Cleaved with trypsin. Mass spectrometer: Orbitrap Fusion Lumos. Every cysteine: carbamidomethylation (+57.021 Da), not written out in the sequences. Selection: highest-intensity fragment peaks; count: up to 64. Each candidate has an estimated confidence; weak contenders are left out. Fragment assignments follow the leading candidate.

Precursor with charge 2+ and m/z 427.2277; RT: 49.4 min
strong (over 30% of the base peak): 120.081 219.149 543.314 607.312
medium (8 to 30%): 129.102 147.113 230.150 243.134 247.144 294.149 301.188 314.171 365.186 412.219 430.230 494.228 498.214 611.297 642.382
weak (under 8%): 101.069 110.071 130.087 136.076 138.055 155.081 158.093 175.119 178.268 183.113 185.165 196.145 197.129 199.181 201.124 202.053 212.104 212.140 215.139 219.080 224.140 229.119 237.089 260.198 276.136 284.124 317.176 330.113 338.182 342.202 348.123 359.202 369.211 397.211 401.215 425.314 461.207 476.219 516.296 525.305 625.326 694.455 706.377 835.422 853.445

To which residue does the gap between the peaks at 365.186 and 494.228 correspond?
The residue mass of glutamate (E) is 129.043, which matches the gap of 129.042.

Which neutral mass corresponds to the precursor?
Computed: 852.441 Da. Method: (m/z − 1.00728) × 2.

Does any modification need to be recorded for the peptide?
Yes, this peptide carries oxidation on M6.

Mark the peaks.
y1 +K: 147.11
y2 +M(+15.99): 294.15
y3 +A: 365.19
y4 +E: 494.23
y5 +I: 607.31
y6 +V: 706.38
b2 +FV: 247.14
y1-H2O: 129.10
y1-NH3: 130.09
y2-CH4SO: 230.15
y2-H2O: 276.14
y3-CH4SO: 301.19
y4-CH4SO: 430.23
y4-H2O: 476.22
y5-CH4SO: 543.31
y6-CH4SO: 642.38
a2: 219.15
p: 853.45
IE-CO internal: 215.14
AM(+15.99) internal: 219.08
IE internal: 243.13
IEA internal: 314.17
EAM(+15.99)-H2O internal: 330.11
VIE internal: 342.20
EAM(+15.99) internal: 348.12
IEAM(+15.99) internal: 461.21
F immonium: 120.08

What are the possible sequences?
FVIEAM(+15.99)K
Estimated probability: 0.99

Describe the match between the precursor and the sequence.
The error is -0.8 ppm, given a calculated m/z of 427.2280.

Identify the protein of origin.
Peptidase M20 dimerisation domain-containing protein (g.20345, A0A1B6FBB2, Cuerna arida), residues 102 to 108.

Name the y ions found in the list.
y1, y2, y3, y4, y5 and y6.

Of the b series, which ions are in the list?
b2.